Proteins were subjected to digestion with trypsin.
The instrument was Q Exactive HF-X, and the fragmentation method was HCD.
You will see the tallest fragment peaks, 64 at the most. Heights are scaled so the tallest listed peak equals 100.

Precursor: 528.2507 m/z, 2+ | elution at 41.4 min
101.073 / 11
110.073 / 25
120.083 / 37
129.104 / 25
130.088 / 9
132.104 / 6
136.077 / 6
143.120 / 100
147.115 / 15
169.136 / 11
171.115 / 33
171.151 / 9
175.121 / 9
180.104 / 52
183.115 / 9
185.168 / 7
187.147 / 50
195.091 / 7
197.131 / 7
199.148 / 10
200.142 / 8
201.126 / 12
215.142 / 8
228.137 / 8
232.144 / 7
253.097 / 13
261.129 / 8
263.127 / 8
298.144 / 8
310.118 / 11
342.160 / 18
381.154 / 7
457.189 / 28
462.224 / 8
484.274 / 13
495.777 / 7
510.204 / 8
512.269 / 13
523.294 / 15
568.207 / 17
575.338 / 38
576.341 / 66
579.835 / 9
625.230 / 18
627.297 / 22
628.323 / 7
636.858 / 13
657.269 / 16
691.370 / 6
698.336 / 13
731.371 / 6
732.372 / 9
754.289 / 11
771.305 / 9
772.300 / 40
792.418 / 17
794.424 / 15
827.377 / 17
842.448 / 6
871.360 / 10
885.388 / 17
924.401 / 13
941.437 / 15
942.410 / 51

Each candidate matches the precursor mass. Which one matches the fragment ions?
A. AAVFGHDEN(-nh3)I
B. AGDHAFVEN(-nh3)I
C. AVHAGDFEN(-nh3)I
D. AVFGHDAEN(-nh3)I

AVFGHDAEN(-nh3)I (D). The b and y ions that match come to 4 for A, 5 for B, 6 for C and 8 for D.

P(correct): 0.90
Peak annotations: y1+ (132.104) | y8+ (885.388) | b2+ (171.115) | b5+ (512.269) | b6+ (627.297) | b7+ (698.336) | b8+ (827.377) | b9+ (924.401) | a2+ (143.120) | a5+ (484.274) | int(GHD) (310.118) | int(FGH) (342.160) | int(GHDA) (381.154) | int(FGHD) (457.189) | imm H (110.073) | imm F (120.083)